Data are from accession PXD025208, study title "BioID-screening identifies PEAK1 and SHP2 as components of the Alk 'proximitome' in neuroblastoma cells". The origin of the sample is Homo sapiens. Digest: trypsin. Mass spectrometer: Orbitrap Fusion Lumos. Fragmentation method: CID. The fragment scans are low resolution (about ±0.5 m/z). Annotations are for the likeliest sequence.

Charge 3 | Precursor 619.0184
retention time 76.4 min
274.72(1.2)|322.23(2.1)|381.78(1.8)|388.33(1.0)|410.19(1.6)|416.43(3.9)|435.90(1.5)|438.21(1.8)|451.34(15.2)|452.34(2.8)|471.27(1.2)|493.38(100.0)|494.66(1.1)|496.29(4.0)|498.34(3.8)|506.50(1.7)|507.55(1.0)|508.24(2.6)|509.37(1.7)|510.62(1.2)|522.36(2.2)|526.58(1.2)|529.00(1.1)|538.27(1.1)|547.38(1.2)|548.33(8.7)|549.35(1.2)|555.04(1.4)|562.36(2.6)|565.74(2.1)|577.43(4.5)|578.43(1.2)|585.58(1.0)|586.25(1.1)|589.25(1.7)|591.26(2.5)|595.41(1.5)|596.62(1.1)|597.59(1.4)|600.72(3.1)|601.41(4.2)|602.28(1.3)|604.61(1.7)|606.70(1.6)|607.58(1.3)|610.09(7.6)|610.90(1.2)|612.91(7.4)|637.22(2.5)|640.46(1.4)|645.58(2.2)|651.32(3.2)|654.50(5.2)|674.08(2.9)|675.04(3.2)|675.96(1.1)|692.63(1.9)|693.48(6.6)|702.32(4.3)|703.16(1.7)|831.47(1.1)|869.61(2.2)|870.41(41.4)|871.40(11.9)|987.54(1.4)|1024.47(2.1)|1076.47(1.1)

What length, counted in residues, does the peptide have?
11 amino acid residues.

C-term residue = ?
It is lysine (K).

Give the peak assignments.
451.34  y1 +K[TMTpro]
548.33  y2 +P
416.43  y4^2 +PW
493.38  y6^2 +PG
577.43  y8^2 +PA
702.32  b3 +[TMTpro]-SFY
870.41  b5 +PA
1024.47  b7 +PG
654.50  b9^2 +PW
452.34  y1 isotope
549.35  y2 isotope
703.16  b3 isotope
871.40  b5 isotope

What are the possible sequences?
[TMTpro]-SFYPAPGPWPK[TMTpro] [almost certain, 99%]

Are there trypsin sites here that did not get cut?
None present.

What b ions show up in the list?
b3, b5, b7 and b9.